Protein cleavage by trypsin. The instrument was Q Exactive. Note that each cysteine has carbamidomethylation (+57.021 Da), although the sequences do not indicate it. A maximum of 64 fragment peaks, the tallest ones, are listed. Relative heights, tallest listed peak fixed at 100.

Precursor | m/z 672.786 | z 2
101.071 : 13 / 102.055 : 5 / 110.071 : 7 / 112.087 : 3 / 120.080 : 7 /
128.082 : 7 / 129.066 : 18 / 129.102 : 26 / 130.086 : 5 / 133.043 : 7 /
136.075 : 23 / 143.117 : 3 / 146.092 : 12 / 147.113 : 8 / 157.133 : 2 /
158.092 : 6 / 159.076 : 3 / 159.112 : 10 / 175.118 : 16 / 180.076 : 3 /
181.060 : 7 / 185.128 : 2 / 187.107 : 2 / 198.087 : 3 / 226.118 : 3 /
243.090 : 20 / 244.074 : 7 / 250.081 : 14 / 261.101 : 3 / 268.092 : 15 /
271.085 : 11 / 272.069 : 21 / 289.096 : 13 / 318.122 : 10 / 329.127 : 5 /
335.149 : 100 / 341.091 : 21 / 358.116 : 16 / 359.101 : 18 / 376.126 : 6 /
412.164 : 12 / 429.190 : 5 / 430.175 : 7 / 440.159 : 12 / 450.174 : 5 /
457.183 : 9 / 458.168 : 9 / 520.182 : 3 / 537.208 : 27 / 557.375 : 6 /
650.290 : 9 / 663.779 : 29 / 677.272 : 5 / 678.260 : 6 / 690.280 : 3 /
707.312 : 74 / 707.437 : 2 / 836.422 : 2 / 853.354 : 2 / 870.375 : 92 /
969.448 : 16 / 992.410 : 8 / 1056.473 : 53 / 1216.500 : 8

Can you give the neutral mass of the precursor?
(m/z − 1.00728) × 2 = 1343.557 Da.

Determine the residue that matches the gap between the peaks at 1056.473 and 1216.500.
Gap: 160.027 | Match: cysteine (C) with carbamidomethylation | Residue mass: 160.031

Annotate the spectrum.
y1 175.12, y2 335.15, y3 450.17, y4 537.21, y5 650.29, y6 707.31, y7 870.38, y8 969.45, y9 1056.47, y10 1216.50, b2 289.10, b3 376.13, y1-NH3 158.09, y2-NH3 318.12, y4-NH3 520.18, y6-NH3 690.28, y7-NH3 853.35, b2-H2O 271.09, b2-NH3 272.07, b3-H2O 358.12, b3-NH3 359.10, b4-H2O 457.18, b4-NH3 458.17, b6-H2O 677.27, b9-H2O 992.41, a1 101.07, a2 261.10, prec-H2O++ 663.78, internal SV-CO 159.11, internal SV 187.11, R-NH3 immonium 112.09, C(cam) immonium 133.04, Y immonium 136.08

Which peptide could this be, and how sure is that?
QCSVYGISDCR
How sure: 0.99

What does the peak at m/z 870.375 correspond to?
The annotation at m/z 870.375 is y7, which stands for the last 7 residues (YGISDCR), charge 1+.

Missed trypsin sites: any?
No.

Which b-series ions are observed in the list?
b2 and b3.

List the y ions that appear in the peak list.
y1, y2, y3, y4, y5, y6, y7, y8, y9 and y10.